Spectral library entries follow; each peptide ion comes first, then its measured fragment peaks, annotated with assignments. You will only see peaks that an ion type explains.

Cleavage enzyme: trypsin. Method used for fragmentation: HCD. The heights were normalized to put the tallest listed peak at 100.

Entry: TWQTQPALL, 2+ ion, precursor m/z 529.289
101.071 90 immonium Q
132.102 76 y1
245.186 86 y2
260.140 54 a2
282.181 49 internal-PAL
288.135 83 b2
340.163 23 internal-QTQ-H2O
358.172 30 internal-QTQ
413.276 51 y4
416.192 59 b3
499.230 37 b4-H2O
517.241 38 b4
627.288 65 b5-H2O
645.300 100 b5
795.381 12 b7-H2O
813.390 17 b7
Confidence in the match: very high, 99%

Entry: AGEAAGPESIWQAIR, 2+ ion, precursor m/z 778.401
101.071 10 a2
102.055 12 immonium E
115.087 6 internal-AA-CO
127.087 5 internal-GP-CO
129.066 17 b2
143.081 4 internal-AA
155.082 9 internal-GP
159.092 25 immonium W
175.119 20 y1
187.071 9 internal-GE
199.108 4 internal-PE-CO
200.103 6 internal-QA
201.087 12 internal-EA
226.119 4 internal-AGP
227.103 7 internal-PE
230.113 4 a3
258.108 37 b3
284.124 16 internal-GPE
288.203 3 y2
301.151 4 a4
311.137 5 b4-H2O
329.145 18 b4
355.161 14 internal-AGPE
359.240 8 y3
439.194 4 b6-H2O
487.299 7 y4
550.299 10 y9 2+
673.377 27 y5
786.466 10 y6
873.495 27 y7
1002.537 8 y8
1099.589 62 y9
1138.599 5 y10-H2O
1156.611 100 y10
1227.647 36 y11
1298.673 6 y12
Confidence in the match: very high, 99%

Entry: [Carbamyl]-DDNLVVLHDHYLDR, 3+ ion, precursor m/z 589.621
110.071 75 immonium H
131.045 64 a1
136.076 26 immonium Y
159.040 70 b1
171.149 17 internal-VV-CO
175.119 55 y1
185.165 21 internal-LV-CO
199.145 19 internal-VV
200.139 12 internal-NL-CO
202.083 6 internal-DN-CO
213.160 14 internal-LV
223.156 7 internal-LH-CO
228.134 10 internal-NL
230.077 34 internal-DN
251.151 17 internal-LH
253.093 31 internal-HD
274.067 23 b2
290.146 7 y2
312.229 8 internal-LVV
327.203 6 internal-NLV
343.162 12 internal-DNL
350.219 9 internal-VLH
360.115 10 a3
366.178 10 internal-LHD
370.100 7 b3-H2O
388.111 24 b3
403.231 14 y3
409.694 8 y6 2+
469.218 7 y7-H2O 2+
478.223 100 y7 2+
501.194 13 b4
525.760 8 y8-H2O 2+
534.765 72 y8 2+
566.294 27 y4
584.300 77 y9 2+
633.834 63 y10 2+
690.376 14 y11 2+
703.353 82 y5
804.910 8 y13 2+
818.379 73 y6
955.439 58 y7
1068.523 39 y8
1167.593 23 y9
Confidence in the match: high, 85%

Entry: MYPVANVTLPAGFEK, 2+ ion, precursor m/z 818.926
102.055 3 immonium E
104.053 6 immonium M
120.081 12 immonium F
129.102 7 y1-H2O
130.086 3 y1-NH3
136.076 12 immonium Y
147.113 9 y1
169.134 59 internal-PV-CO
186.088 6 internal-AN
197.129 30 internal-PV
215.140 4 internal-TL
226.119 5 internal-PAG
258.145 6 y2-H2O
267.116 44 a2
268.166 19 internal-PVA
276.156 7 y2
285.155 5 internal-VAN
295.111 13 b2
373.186 4 internal-PAGF
382.208 19 internal-PVAN
386.202 3 internal-ANVT
392.163 5 b3
423.222 4 y3
480.245 13 y4
481.276 18 y9 2+
502.228 11 internal-PAGFE
630.328 7 y6-H2O
648.335 100 y6
671.874 8 y13 2+
761.421 19 y7
862.467 45 y8
961.535 10 y9
1075.581 18 y10
1129.593 4 y11-NH3
1146.615 40 y11
1245.681 10 y12
1342.732 11 y13
Confidence in the match: very high, 99%